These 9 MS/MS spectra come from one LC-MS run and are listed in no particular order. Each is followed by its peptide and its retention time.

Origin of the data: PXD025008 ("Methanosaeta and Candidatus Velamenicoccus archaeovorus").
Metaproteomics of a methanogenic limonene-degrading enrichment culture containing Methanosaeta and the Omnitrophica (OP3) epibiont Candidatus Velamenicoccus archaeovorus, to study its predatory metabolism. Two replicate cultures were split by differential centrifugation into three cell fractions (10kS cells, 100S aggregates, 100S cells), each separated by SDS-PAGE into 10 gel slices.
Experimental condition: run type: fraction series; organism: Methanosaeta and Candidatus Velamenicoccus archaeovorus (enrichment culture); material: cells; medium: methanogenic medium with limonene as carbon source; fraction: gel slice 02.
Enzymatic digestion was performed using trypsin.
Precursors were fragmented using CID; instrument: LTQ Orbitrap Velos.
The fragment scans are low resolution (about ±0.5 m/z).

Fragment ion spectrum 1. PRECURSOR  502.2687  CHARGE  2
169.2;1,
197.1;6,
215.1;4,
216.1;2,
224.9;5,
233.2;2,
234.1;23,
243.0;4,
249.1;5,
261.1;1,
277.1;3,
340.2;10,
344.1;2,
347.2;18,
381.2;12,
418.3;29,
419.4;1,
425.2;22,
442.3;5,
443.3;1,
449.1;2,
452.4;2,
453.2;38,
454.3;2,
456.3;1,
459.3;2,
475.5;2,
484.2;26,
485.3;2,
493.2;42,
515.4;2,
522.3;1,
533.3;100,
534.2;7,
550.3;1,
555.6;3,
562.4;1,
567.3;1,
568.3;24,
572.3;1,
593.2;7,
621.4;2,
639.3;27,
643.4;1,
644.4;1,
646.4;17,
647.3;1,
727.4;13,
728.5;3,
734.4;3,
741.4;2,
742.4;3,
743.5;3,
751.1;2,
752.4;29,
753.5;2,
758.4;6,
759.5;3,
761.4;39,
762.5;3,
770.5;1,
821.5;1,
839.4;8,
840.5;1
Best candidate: EIDLDALSK (confidence 99%)
Labelled peaks:
169.2;1 [?],
197.1;6 [?],
215.1;4 [a2],
216.1;2 [?],
224.9;5 [?],
233.2;2 [?],
234.1;23 [y2],
243.0;4 [b2],
249.1;5 [?],
261.1;1 [?],
277.1;3 [?],
340.2;10 [b3-H2O],
344.1;2 [?],
347.2;18 [y3],
381.2;12 [y7++],
418.3;29 [y4],
419.4;1 [y4 M+1],
425.2;22 [?],
442.3;5 [?],
443.3;1 [?],
449.1;2 [?],
452.4;2 [?],
453.2;38 [b4-H2O],
454.3;2 [b4-H2O M+1],
456.3;1 [?],
459.3;2 [?],
475.5;2 [?],
484.2;26 [?],
485.3;2 [?],
493.2;42 [p-H2O++],
515.4;2 [y5-H2O],
522.3;1 [?],
533.3;100 [y5],
534.2;7 [y5 M+1],
550.3;1 [?],
555.6;3 [?],
562.4;1 [?],
567.3;1 [?],
568.3;24 [b5-H2O],
572.3;1 [?],
593.2;7 [?],
621.4;2 [?],
639.3;27 [b6-H2O],
643.4;1 [?],
644.4;1 [?],
646.4;17 [y6],
647.3;1 [y6 M+1],
727.4;13 [?],
728.5;3 [?],
734.4;3 [?],
741.4;2 [?],
742.4;3 [a7],
743.5;3 [?],
751.1;2 [?],
752.4;29 [b7-H2O],
753.5;2 [b7-H2O M+1],
758.4;6 [?],
759.5;3 [?],
761.4;39 [y7],
762.5;3 [y7 M+1],
770.5;1 [?],
821.5;1 [?],
839.4;8 [b8-H2O],
840.5;1 [b8-H2O M+1]
Retention time: 46.8 min

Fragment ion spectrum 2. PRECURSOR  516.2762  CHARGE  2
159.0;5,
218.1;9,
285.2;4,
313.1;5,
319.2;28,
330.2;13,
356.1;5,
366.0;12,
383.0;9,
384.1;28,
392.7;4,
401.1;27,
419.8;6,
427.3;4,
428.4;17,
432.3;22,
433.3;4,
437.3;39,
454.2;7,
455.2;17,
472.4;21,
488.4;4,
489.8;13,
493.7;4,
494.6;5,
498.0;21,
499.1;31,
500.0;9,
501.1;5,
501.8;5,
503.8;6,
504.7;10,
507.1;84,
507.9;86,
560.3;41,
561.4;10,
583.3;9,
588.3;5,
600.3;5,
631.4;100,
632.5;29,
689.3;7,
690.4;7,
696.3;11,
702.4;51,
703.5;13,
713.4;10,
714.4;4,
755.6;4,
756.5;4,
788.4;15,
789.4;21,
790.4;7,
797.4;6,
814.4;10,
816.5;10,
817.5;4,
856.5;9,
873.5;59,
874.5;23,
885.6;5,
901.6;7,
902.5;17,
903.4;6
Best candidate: SAGNAAQITAK (confidence 99%)
Labelled peaks:
159.0;5 [b2],
218.1;9 [y2],
285.2;4 [?],
313.1;5 [b4-NH3],
319.2;28 [y3],
330.2;13 [b4],
356.1;5 [?],
366.0;12 [?],
383.0;9 [?],
384.1;28 [b5-NH3],
392.7;4 [?],
401.1;27 [b5],
419.8;6 [?],
427.3;4 [?],
428.4;17 [y9-H2O++],
432.3;22 [y4],
433.3;4 [y4 M+1],
437.3;39 [y9++],
454.2;7 [b6-H2O],
455.2;17 [b6-NH3],
472.4;21 [?],
488.4;4 [?],
489.8;13 [?],
493.7;4 [?],
494.6;5 [?],
498.0;21 [?],
499.1;31 [?],
500.0;9 [?],
501.1;5 [?],
501.8;5 [?],
503.8;6 [?],
504.7;10 [?],
507.1;84 [p-H2O++],
507.9;86 [?],
560.3;41 [y5],
561.4;10 [y5 M+1],
583.3;9 [b7-NH3],
588.3;5 [?],
600.3;5 [b7],
631.4;100 [y6],
632.5;29 [y6 M+1],
689.3;7 [?],
690.4;7 [?],
696.3;11 [b8-NH3],
702.4;51 [y7],
703.5;13 [y7 M+1],
713.4;10 [b8],
714.4;4 [b8 M+1],
755.6;4 [?],
756.5;4 [?],
788.4;15 [?],
789.4;21 [?],
790.4;7 [?],
797.4;6 [b9-NH3],
814.4;10 [b9],
816.5;10 [y8],
817.5;4 [y8 M+1],
856.5;9 [y9-NH3],
873.5;59 [y9],
874.5;23 [y9 M+1],
885.6;5 [b10],
901.6;7 [?],
902.5;17 [?],
903.4;6 [?]
Retention time: 11.7 min

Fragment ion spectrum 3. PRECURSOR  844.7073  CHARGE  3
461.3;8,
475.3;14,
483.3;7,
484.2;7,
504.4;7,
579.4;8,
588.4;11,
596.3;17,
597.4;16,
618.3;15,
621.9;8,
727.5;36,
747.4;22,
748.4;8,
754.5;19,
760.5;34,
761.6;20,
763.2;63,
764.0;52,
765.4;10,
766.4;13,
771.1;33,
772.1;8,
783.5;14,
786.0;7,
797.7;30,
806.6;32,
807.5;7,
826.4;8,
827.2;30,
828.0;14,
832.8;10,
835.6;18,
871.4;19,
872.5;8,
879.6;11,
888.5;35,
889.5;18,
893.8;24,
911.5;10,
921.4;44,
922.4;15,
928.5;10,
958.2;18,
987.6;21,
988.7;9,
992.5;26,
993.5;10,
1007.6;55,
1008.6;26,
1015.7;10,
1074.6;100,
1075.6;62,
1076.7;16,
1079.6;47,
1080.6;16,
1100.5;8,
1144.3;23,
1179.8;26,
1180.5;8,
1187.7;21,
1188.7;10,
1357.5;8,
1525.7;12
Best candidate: SAHPMIEIQPADYSAC(pam)EDQEAR (confidence 99%)
Labelled peaks:
461.3;8 [y7++],
475.3;14 [?],
483.3;7 [?],
484.2;7 [?],
504.4;7 [b9++],
579.4;8 [b11-H2O++],
588.4;11 [b11++],
596.3;17 [?],
597.4;16 [?],
618.3;15 [y5],
621.9;8 [y10++],
727.5;36 [b13++],
747.4;22 [y6],
748.4;8 [?],
754.5;19 [y13-H2O++],
760.5;34 [?],
761.6;20 [?],
763.2;63 [y13++],
764.0;52 [?],
765.4;10 [?],
766.4;13 [b7],
771.1;33 [b14++],
772.1;8 [?],
783.5;14 [?],
786.0;7 [?],
797.7;30 [?],
806.6;32 [b15++],
807.5;7 [?],
826.4;8 [?],
827.2;30 [y14++],
828.0;14 [?],
832.8;10 [?],
835.6;18 [?],
871.4;19 [?],
872.5;8 [?],
879.6;11 [b8],
888.5;35 [?],
889.5;18 [?],
893.8;24 [b16++],
911.5;10 [?],
921.4;44 [y7],
922.4;15 [y7 M+1],
928.5;10 [?],
958.2;18 [b17++],
987.6;21 [?],
988.7;9 [?],
992.5;26 [y8],
993.5;10 [y8 M+1],
1007.6;55 [b9],
1008.6;26 [b9 M+1],
1015.7;10 [b18++],
1074.6;100 [?],
1075.6;62 [?],
1076.7;16 [?],
1079.6;47 [b19++ or y9],
1080.6;16 [?],
1100.5;8 [?],
1144.3;23 [b20++],
1179.8;26 [b21++],
1180.5;8 [?],
1187.7;21 [y20++],
1188.7;10 [?],
1357.5;8 [y11],
1525.7;12 [y13]
Retention time: 43.9 min

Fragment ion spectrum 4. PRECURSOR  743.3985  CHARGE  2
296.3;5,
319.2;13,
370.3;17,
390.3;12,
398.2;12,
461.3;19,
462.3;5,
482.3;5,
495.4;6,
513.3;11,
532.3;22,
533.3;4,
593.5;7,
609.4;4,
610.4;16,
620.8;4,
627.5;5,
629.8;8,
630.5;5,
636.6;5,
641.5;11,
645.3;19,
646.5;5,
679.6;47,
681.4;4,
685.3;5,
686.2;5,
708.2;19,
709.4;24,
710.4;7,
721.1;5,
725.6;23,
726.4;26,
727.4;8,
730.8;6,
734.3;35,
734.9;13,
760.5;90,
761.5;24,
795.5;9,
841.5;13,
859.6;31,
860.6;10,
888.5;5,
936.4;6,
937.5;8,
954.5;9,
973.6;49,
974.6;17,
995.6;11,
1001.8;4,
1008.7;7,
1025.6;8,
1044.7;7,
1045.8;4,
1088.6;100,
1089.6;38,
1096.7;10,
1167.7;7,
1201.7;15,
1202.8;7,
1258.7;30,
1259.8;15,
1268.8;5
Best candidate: AGVGLDNVDLAAATAK (confidence 99%)
Labelled peaks:
296.3;5 [?],
319.2;13 [y3],
370.3;17 [a5],
390.3;12 [y4],
398.2;12 [b5],
461.3;19 [y5],
462.3;5 [y5 M+1],
482.3;5 [?],
495.4;6 [b6-H2O],
513.3;11 [b6],
532.3;22 [y6],
533.3;4 [y6 M+1],
593.5;7 [?],
609.4;4 [b7-H2O],
610.4;16 [b7-NH3],
620.8;4 [y13-H2O++],
627.5;5 [?],
629.8;8 [y13++],
630.5;5 [?],
636.6;5 [?],
641.5;11 [?],
645.3;19 [y7],
646.5;5 [y7 M+1],
679.6;47 [y14++],
681.4;4 [?],
685.3;5 [?],
686.2;5 [?],
708.2;19 [y15++],
709.4;24 [b8-NH3],
710.4;7 [b8-NH3 M+1],
721.1;5 [?],
725.6;23 [?],
726.4;26 [b8],
727.4;8 [b8 M+1],
730.8;6 [?],
734.3;35 [p-H2O++],
734.9;13 [?],
760.5;90 [y8],
761.5;24 [y8 M+1],
795.5;9 [?],
841.5;13 [b9],
859.6;31 [y9],
860.6;10 [y9 M+1],
888.5;5 [?],
936.4;6 [b10-H2O],
937.5;8 [b10-NH3],
954.5;9 [b10],
973.6;49 [y10],
974.6;17 [y10 M+1],
995.6;11 [?],
1001.8;4 [?],
1008.7;7 [b11-NH3],
1025.6;8 [b11],
1044.7;7 [?],
1045.8;4 [?],
1088.6;100 [y11],
1089.6;38 [y11 M+1],
1096.7;10 [b12],
1167.7;7 [b13],
1201.7;15 [y12],
1202.8;7 [y12 M+1],
1258.7;30 [y13],
1259.8;15 [y13 M+1],
1268.8;5 [b14]
Retention time: 48.0 min

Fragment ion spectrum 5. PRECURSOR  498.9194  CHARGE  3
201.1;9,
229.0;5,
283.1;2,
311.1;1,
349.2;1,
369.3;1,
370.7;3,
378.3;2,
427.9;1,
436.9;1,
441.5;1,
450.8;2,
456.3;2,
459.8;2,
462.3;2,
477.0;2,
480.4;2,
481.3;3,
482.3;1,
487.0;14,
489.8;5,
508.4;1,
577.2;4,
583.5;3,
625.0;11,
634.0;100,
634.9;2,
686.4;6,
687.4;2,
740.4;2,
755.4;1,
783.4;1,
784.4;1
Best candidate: DITRPATYDISDK (confidence 99%)
Labelled peaks:
201.1;9 [a2],
229.0;5 [b2],
283.1;2 [?],
311.1;1 [?],
349.2;1 [?],
369.3;1 [?],
370.7;3 [y6++],
378.3;2 [?],
427.9;1 [?],
436.9;1 [?],
441.5;1 [?],
450.8;2 [b8-H2O++],
456.3;2 [?],
459.8;2 [?],
462.3;2 [?],
477.0;2 [?],
480.4;2 [?],
481.3;3 [?],
482.3;1 [?],
487.0;14 [?],
489.8;5 [?],
508.4;1 [?],
577.2;4 [y5],
583.5;3 [?],
625.0;11 [y11-H2O++],
634.0;100 [y11++],
634.9;2 [?],
686.4;6 [?],
687.4;2 [?],
740.4;2 [y6],
755.4;1 [b7],
783.4;1 [?],
784.4;1 [?]
Retention time: 34.0 min

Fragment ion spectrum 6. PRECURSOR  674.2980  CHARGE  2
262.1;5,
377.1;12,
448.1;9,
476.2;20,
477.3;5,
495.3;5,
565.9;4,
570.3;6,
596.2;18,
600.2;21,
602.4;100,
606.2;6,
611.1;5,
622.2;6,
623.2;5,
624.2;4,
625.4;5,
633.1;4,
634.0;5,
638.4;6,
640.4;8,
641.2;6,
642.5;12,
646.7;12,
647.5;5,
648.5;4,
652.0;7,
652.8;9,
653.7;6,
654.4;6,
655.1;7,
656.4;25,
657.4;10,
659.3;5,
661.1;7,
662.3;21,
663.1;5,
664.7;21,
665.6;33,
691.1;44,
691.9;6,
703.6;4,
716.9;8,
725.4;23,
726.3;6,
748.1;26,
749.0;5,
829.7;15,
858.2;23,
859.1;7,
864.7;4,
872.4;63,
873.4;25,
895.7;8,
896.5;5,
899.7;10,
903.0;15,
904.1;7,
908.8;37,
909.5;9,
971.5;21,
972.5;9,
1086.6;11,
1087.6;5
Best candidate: M(ox)NDVFETNAYK (confidence 99%)
Labelled peaks:
262.1;5 [b2],
377.1;12 [b3],
448.1;9 [a4],
476.2;20 [b4],
477.3;5 [?],
495.3;5 [y4],
565.9;4 [?],
570.3;6 [?],
596.2;18 [y5],
600.2;21 [?],
602.4;100 [?],
606.2;6 [b5-NH3],
611.1;5 [?],
622.2;6 [?],
623.2;5 [b5],
624.2;4 [?],
625.4;5 [?],
633.1;4 [?],
634.0;5 [?],
638.4;6 [?],
640.4;8 [?],
641.2;6 [?],
642.5;12 [?],
646.7;12 [?],
647.5;5 [?],
648.5;4 [?],
652.0;7 [?],
652.8;9 [?],
653.7;6 [?],
654.4;6 [?],
655.1;7 [?],
656.4;25 [?],
657.4;10 [?],
659.3;5 [?],
661.1;7 [?],
662.3;21 [?],
663.1;5 [?],
664.7;21 [?],
665.6;33 [p-H2O++],
691.1;44 [?],
691.9;6 [?],
703.6;4 [?],
716.9;8 [?],
725.4;23 [y6],
726.3;6 [y6 M+1],
748.1;26 [?],
749.0;5 [?],
829.7;15 [?],
858.2;23 [?],
859.1;7 [?],
864.7;4 [?],
872.4;63 [y7],
873.4;25 [y7 M+1],
895.7;8 [?],
896.5;5 [?],
899.7;10 [?],
903.0;15 [?],
904.1;7 [?],
908.8;37 [?],
909.5;9 [?],
971.5;21 [y8],
972.5;9 [y8 M+1],
1086.6;11 [y9],
1087.6;5 [y9 M+1]
Retention time: 34.2 min

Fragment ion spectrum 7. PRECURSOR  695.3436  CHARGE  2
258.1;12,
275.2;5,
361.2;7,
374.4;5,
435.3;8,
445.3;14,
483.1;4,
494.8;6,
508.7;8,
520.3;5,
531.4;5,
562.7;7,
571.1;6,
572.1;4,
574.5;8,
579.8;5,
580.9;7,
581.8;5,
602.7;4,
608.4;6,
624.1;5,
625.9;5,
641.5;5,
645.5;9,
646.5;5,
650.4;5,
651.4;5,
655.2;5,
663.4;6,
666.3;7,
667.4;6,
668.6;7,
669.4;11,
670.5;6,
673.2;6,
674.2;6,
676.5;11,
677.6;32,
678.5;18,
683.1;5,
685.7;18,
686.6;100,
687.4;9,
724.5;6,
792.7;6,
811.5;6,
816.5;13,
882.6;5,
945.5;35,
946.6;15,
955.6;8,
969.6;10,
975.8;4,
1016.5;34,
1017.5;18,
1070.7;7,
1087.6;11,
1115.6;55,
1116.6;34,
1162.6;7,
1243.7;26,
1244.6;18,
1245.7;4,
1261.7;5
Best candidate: YRDYAFEAVQK (confidence 99%)
Labelled peaks:
258.1;12 [y2-NH3],
275.2;5 [y2],
361.2;7 [y6++],
374.4;5 [y3],
435.3;8 [b3],
445.3;14 [y4],
483.1;4 [?],
494.8;6 [?],
508.7;8 [?],
520.3;5 [?],
531.4;5 [?],
562.7;7 [?],
571.1;6 [?],
572.1;4 [?],
574.5;8 [y5],
579.8;5 [?],
580.9;7 [?],
581.8;5 [?],
602.7;4 [?],
608.4;6 [?],
624.1;5 [?],
625.9;5 [?],
641.5;5 [?],
645.5;9 [?],
646.5;5 [?],
650.4;5 [?],
651.4;5 [?],
655.2;5 [?],
663.4;6 [?],
666.3;7 [?],
667.4;6 [?],
668.6;7 [?],
669.4;11 [b5],
670.5;6 [b5 M+1],
673.2;6 [?],
674.2;6 [?],
676.5;11 [?],
677.6;32 [?],
678.5;18 [?],
683.1;5 [?],
685.7;18 [?],
686.6;100 [p-H2O++],
687.4;9 [?],
724.5;6 [?],
792.7;6 [?],
811.5;6 [?],
816.5;13 [b6],
882.6;5 [?],
945.5;35 [b7],
946.6;15 [b7 M+1],
955.6;8 [y8],
969.6;10 [?],
975.8;4 [?],
1016.5;34 [b8],
1017.5;18 [b8 M+1],
1070.7;7 [y9],
1087.6;11 [a9],
1115.6;55 [b9],
1116.6;34 [b9 M+1],
1162.6;7 [?],
1243.7;26 [b10],
1244.6;18 [b10 M+1],
1245.7;4 [?],
1261.7;5 [?]
Retention time: 31.9 min

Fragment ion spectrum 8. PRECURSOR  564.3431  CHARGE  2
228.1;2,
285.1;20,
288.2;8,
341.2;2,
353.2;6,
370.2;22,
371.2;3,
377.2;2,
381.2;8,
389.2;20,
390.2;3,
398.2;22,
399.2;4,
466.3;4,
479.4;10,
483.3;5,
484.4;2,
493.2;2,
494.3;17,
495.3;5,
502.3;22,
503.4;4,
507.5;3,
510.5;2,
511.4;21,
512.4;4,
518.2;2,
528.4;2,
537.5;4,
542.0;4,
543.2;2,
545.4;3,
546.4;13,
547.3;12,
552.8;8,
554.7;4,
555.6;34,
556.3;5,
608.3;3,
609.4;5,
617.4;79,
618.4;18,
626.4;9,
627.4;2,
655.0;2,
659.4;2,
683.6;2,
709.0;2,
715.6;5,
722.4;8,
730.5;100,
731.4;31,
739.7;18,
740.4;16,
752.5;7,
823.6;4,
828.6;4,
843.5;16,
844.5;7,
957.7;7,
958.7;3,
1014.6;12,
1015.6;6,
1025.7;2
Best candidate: IGNLLDLTLR (confidence 99%)
Labelled peaks:
228.1;2 [?],
285.1;20 [b3],
288.2;8 [y2],
341.2;2 [?],
353.2;6 [?],
370.2;22 [a4],
371.2;3 [?],
377.2;2 [?],
381.2;8 [b4-NH3],
389.2;20 [y3],
390.2;3 [y3 M+1],
398.2;22 [b4],
399.2;4 [b4 M+1],
466.3;4 [?],
479.4;10 [y8++],
483.3;5 [a5],
484.4;2 [?],
493.2;2 [b5-H2O],
494.3;17 [b5-NH3],
495.3;5 [b5-NH3 M+1],
502.3;22 [y4],
503.4;4 [y4 M+1],
507.5;3 [?],
510.5;2 [?],
511.4;21 [b5],
512.4;4 [b5 M+1],
518.2;2 [?],
528.4;2 [?],
537.5;4 [?],
542.0;4 [?],
543.2;2 [?],
545.4;3 [?],
546.4;13 [?],
547.3;12 [?],
552.8;8 [?],
554.7;4 [?],
555.6;34 [p-H2O++],
556.3;5 [?],
608.3;3 [b6-H2O],
609.4;5 [b6-NH3],
617.4;79 [y5],
618.4;18 [y5 M+1],
626.4;9 [b6],
627.4;2 [b6 M+1],
655.0;2 [?],
659.4;2 [?],
683.6;2 [?],
709.0;2 [?],
715.6;5 [?],
722.4;8 [b7-NH3],
730.5;100 [y6],
731.4;31 [y6 M+1],
739.7;18 [?],
740.4;16 [?],
752.5;7 [?],
823.6;4 [?],
828.6;4 [?],
843.5;16 [y7],
844.5;7 [y7 M+1],
957.7;7 [y8],
958.7;3 [y8 M+1],
1014.6;12 [y9],
1015.6;6 [y9 M+1],
1025.7;2 [?]
Retention time: 64.5 min

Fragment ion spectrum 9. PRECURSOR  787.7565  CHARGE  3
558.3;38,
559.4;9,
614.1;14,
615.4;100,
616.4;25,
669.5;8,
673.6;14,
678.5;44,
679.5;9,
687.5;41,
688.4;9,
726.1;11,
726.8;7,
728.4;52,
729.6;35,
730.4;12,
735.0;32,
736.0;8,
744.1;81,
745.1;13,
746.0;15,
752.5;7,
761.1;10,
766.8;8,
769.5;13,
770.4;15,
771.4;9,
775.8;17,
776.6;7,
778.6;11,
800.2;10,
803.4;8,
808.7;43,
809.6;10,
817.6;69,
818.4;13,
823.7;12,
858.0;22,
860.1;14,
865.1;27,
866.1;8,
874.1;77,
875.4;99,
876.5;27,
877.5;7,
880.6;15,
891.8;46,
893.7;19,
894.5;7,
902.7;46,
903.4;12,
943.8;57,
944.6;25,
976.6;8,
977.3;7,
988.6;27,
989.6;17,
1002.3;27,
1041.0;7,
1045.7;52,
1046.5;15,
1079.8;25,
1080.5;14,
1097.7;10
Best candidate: TGLSDQNRPLGSFIFIGPTGVGK (confidence 99%)
Labelled peaks:
558.3;38 [y6],
559.4;9 [y6 M+1],
614.1;14 [b12++],
615.4;100 [y7],
616.4;25 [y7 M+1],
669.5;8 [?],
673.6;14 [?],
678.5;44 [?],
679.5;9 [?],
687.5;41 [b13++],
688.4;9 [?],
726.1;11 [?],
726.8;7 [?],
728.4;52 [y8],
729.6;35 [?],
730.4;12 [?],
735.0;32 [y21+++ or b14-H2O++],
736.0;8 [?],
744.1;81 [b14++],
745.1;13 [?],
746.0;15 [?],
752.5;7 [?],
761.1;10 [?],
766.8;8 [?],
769.5;13 [?],
770.4;15 [?],
771.4;9 [?],
775.8;17 [?],
776.6;7 [?],
778.6;11 [?],
800.2;10 [?],
803.4;8 [?],
808.7;43 [?],
809.6;10 [?],
817.6;69 [b15++],
818.4;13 [?],
823.7;12 [y16++],
858.0;22 [?],
860.1;14 [?],
865.1;27 [b16-H2O++],
866.1;8 [?],
874.1;77 [b16++],
875.4;99 [y9],
876.5;27 [y9 M+1],
877.5;7 [?],
880.6;15 [y17++],
891.8;46 [?],
893.7;19 [?],
894.5;7 [?],
902.7;46 [b17++],
903.4;12 [?],
943.8;57 [?],
944.6;25 [?],
976.6;8 [?],
977.3;7 [?],
988.6;27 [y10],
989.6;17 [y10 M+1],
1002.3;27 [y19++],
1041.0;7 [?],
1045.7;52 [y20++],
1046.5;15 [?],
1079.8;25 [b21++],
1080.5;14 [?],
1097.7;10 [?]
Retention time: 65.3 min